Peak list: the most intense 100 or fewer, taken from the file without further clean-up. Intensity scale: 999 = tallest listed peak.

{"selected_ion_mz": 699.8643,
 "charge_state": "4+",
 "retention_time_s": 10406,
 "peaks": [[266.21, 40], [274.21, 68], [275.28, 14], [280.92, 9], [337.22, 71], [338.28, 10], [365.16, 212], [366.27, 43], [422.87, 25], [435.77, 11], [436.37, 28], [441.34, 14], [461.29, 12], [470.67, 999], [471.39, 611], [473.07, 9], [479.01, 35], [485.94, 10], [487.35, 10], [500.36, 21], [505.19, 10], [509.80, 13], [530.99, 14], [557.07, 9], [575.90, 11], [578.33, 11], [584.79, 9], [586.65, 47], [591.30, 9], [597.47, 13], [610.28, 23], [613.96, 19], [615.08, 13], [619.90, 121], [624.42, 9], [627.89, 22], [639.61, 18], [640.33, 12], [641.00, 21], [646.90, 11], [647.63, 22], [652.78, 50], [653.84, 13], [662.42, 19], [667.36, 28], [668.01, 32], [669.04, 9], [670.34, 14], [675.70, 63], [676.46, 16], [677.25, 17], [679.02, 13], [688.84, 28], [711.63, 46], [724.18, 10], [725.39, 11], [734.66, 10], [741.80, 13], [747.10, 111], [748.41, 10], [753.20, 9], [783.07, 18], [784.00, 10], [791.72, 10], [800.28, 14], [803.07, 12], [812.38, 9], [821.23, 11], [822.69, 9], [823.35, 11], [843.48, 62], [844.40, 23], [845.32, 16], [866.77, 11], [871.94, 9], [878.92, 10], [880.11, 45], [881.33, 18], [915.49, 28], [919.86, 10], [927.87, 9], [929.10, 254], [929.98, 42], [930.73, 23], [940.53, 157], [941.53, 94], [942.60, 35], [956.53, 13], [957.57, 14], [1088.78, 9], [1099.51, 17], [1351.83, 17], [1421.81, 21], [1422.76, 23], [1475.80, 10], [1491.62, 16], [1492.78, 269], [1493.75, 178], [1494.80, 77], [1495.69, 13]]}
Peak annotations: 274.21 y2, 500.36 y4, 843.48 y7, 940.53 y8, 470.67 y8 2+, 652.78 y12 2+, 1421.81 b12, 711.63 b12 2+, 1492.78 b13, 747.10 b13 2+, 929.10 b17 2+, 880.11 b17-H3PO4 2+, 844.40 y7 isotope, 941.53 y8 isotope, 1422.76 b12 isotope, 1493.75 b13 isotope
Peptide matches:
1. [TMT6plex]-SVAT[Phospho]GPMTPQAAAPPAVPPVFPEVR, probability 55%
2. [TMT6plex]-SVATGPMT[Phospho]PQAAAPPAVPPVFPEVR, probability 40%
Protein: G protein-regulated inducer of neurite outgrowth 1 (Gprin1, Q3UNH4); Measured neutral mass: 2795.428 Da

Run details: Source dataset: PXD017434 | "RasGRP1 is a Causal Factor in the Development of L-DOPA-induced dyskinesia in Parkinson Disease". The sample analysed here came from Mus musculus. The sample: material: striatum; treatment: L-DOPA; extract: phosphopeptide enrichment (Fe-NTA). Digestion: trypsin. The measurements used Orbitrap Fusion as the mass spectrometer and CID for fragmentation. Fragments were measured at unit resolution, so match them within 0.5 m/z.